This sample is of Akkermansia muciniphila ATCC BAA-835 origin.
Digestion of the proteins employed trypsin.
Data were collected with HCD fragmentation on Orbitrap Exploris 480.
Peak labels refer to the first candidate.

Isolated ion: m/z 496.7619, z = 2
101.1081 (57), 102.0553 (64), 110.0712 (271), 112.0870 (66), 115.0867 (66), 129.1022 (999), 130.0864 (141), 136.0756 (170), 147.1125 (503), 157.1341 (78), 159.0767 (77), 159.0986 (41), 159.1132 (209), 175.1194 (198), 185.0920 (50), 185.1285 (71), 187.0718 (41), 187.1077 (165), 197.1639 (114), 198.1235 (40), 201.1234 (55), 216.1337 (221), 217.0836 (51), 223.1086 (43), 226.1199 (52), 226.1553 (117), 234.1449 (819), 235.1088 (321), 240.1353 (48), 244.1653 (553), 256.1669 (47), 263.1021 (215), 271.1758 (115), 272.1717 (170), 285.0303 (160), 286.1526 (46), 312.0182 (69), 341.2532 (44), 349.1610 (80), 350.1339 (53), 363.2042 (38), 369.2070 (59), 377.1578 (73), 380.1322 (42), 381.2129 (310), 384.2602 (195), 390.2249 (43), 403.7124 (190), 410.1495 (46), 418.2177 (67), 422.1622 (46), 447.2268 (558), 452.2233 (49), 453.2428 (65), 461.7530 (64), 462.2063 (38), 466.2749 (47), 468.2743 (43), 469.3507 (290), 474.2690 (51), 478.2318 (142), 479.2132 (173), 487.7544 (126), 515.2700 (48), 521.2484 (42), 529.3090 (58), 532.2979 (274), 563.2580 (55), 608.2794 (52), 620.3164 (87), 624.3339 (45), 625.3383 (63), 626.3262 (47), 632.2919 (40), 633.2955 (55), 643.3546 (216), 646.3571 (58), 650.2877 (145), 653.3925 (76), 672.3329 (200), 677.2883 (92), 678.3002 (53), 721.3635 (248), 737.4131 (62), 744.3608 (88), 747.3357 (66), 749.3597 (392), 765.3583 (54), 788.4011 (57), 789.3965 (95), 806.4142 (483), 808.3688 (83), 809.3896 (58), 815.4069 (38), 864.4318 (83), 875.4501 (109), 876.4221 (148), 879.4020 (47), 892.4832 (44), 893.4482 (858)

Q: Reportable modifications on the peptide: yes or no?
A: No, nothing to report.

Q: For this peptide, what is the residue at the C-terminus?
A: It is lysine (K).

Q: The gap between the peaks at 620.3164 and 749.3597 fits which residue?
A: The distance between the peaks is 129.0433, which fits the residue mass of glutamate (E), 129.0426.

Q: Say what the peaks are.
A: y1 +K 147.1125, y2 +P 244.1653, y4 +RE 529.3090, y5 +N 643.3546, y6 +Y 806.4142, y6^2+ 403.7124, y7 +S 893.4482, y7^2+ 447.2268, b2 +VS 187.1077, b5 +YNR 620.3164, b6 +E 749.3597, y1-H2O 129.1022, y1-NH3 130.0864, y2-H2O 226.1553, y5-H2O 625.3383, y5-NH3 626.3262, y6-H2O 788.4011, y6-NH3 789.3965, y7-NH3 876.4221, a2 159.1132, a6 721.3635, prec-H2O^2+ 487.7544, internal SYNR 521.2484, internal YNRE 563.2580, imm K 101.1081, imm E 102.0553, imm R-NH3 112.0870, imm Y 136.0756

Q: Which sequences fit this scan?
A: VSYNREPK
Probability correct: 99%
Other contenders: none found

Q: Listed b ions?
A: b2, b5 and b6.